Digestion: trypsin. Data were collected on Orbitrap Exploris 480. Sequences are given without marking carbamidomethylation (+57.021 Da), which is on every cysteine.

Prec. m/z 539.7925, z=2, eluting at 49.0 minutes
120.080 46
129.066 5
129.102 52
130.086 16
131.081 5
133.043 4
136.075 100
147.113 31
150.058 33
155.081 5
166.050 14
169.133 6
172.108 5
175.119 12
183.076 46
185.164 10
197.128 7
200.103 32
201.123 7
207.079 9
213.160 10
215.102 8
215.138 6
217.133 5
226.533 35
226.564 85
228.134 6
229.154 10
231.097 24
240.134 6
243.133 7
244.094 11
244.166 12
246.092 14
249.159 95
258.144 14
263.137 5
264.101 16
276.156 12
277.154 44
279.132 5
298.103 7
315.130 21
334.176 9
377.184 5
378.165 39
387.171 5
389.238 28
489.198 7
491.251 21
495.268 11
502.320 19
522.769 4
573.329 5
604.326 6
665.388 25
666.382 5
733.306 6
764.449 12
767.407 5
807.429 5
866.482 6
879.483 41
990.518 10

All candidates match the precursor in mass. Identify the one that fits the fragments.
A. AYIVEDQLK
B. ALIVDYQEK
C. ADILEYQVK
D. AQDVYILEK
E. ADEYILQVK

D, i.e. AQDVYILEK. The b and y ion matches total 1 for A, 2 for B, 1 for C, 9 for D and 2 for E.

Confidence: confident, 99%
Fragment assignments:
m/z 147.113: y_1
m/z 276.156: y_2
m/z 389.238: y_3
m/z 502.320: y_4
m/z 665.388: y_5
m/z 764.449: y_6
m/z 879.483: y_7
m/z 200.103: b_2
m/z 315.130: b_3
m/z 129.102: y_1-H2O
m/z 130.086: y_1-NH3
m/z 258.144: y_2-H2O
m/z 990.518: y_8-NH3
m/z 495.268: y_8-H2O++
m/z 183.076: b_2-NH3
m/z 298.103: b_3-NH3
m/z 172.108: a_2
m/z 378.165: DVY internal
m/z 491.251: DVYI internal
m/z 136.075: imm(Y)